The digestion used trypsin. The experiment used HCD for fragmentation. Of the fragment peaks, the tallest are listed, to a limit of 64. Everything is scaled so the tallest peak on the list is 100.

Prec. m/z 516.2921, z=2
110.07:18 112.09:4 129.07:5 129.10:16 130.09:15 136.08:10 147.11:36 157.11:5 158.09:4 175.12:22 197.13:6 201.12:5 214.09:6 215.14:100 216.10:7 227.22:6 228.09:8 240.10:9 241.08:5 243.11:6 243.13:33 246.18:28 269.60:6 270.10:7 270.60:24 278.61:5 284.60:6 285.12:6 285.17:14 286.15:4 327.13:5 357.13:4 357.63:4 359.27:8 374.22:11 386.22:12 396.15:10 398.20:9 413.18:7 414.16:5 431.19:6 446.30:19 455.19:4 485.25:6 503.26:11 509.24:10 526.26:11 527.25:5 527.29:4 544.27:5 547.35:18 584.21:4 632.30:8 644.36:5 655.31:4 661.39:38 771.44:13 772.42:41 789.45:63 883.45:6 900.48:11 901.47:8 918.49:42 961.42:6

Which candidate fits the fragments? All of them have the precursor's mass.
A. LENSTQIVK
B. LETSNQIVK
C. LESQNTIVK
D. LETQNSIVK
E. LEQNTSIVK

E - LEQNTSIVK.

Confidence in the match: very high, 99%
Peak assignments:
y1: 147.11
y2: 246.18
y3: 359.27
y4: 446.30
y5: 547.35
y6: 661.39
y7: 789.45
y8: 918.49
b2: 243.13
y1-18: 129.10
y1-17: 130.09
y6-17: 644.36
y7-18: 771.44
y7-17: 772.42
y7-18(2+): 386.22
y8-18: 900.48
y8-17: 901.47
b6-18: 655.31
a2: 215.14
internal-SI: 201.12
internal-NT: 216.10
internal-QN: 243.11
internal-QNTS: 431.19